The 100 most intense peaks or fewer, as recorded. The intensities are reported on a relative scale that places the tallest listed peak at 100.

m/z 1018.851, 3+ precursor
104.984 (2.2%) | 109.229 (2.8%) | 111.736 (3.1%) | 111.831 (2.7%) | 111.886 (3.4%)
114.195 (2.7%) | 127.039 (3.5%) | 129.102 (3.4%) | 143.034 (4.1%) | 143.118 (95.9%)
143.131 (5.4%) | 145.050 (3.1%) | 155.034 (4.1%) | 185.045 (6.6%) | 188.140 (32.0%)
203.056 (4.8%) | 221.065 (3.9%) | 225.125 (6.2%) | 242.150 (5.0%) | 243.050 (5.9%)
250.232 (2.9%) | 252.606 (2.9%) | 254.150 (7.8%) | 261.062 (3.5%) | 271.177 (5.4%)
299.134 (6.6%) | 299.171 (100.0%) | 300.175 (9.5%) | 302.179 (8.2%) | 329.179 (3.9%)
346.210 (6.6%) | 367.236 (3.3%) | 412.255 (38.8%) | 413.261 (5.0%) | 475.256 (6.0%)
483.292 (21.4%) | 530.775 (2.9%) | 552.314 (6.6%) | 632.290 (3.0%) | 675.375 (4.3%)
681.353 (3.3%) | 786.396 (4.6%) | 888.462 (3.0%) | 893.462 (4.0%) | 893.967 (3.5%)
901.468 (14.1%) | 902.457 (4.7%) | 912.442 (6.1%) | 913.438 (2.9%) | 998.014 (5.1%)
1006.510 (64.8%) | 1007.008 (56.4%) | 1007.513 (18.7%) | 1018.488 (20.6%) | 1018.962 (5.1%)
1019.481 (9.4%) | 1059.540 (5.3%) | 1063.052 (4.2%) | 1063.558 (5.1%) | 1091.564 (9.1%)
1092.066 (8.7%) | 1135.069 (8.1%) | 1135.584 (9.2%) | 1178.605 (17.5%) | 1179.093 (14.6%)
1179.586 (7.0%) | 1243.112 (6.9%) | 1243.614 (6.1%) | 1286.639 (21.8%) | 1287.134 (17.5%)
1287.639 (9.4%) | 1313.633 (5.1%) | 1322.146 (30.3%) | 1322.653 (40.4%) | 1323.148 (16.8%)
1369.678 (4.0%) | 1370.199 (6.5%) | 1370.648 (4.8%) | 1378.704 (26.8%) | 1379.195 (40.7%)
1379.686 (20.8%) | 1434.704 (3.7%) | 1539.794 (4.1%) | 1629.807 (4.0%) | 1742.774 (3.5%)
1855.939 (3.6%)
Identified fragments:
* 129.102 = y1-H2O
* 143.118 = a1
* 242.150 = int. QI
* 271.177 = a2
* 299.171 = b2
* 300.175 = b2 isotope
* 329.179 = y3-NH3
* 346.210 = y3
* 412.255 = b3
* 413.261 = b3 isotope
* 475.256 = y4
* 483.292 = b4
* 552.314 = b5-H2O
* 675.375 = y6
* 681.353 = b6-H2O
* 786.396 = b7
* 893.462 = y16(2+)
* 893.967 = y16(2+) isotope
* 901.468 = y8
* 912.442 = b9-H2O
* 913.438 = b9-H2O isotope
* 998.014 = y18-NH3(2+)
* 1006.510 = y18(2+)
* 1007.008 = y18(2+) isotope
* 1007.513 = y18(2+) 2nd isotope
* 1059.540 = y10
* 1063.052 = y19(2+)
* 1063.558 = y19(2+) isotope
* 1091.564 = y20(2+)
* 1092.066 = y20(2+) isotope
* 1135.069 = y21(2+)
* 1178.605 = y22(2+)
* 1243.112 = y23(2+)
* 1243.614 = y23(2+) isotope
* 1286.639 = y24(2+)
* 1287.134 = y24(2+) isotope
* 1287.639 = y24(2+) 2nd isotope
* 1313.633 = y25-NH3(2+)
* 1322.146 = y25(2+)
* 1322.653 = y25(2+) isotope
* 1323.148 = y25(2+) 2nd isotope
* 1369.678 = y26-H2O(2+)
* 1370.199 = y26-NH3(2+)
* 1378.704 = y26(2+)
* 1379.195 = y26(2+) isotope
* 1379.686 = y26(2+) 2nd isotope
* 1629.807 = y15
Peptide candidates:
* [Carbamidomethyl]-IQIASESSGIPERPC[Carbamidomethyl]VLTGTPESIEQAK | 75%
* none of these | 25%
Neutral mass: 3053.531 Da

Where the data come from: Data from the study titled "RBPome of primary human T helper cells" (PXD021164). organism=Homo sapiens. Recorded for this sample: material: induced regulatory CD4+ T cells; treatment: UV crosslinking; extract: oligo-dT RNA interactome capture eluate, RNase treated. Protein cleavage by trypsin. Instrument and fragmentation method: Q Exactive HF, HCD.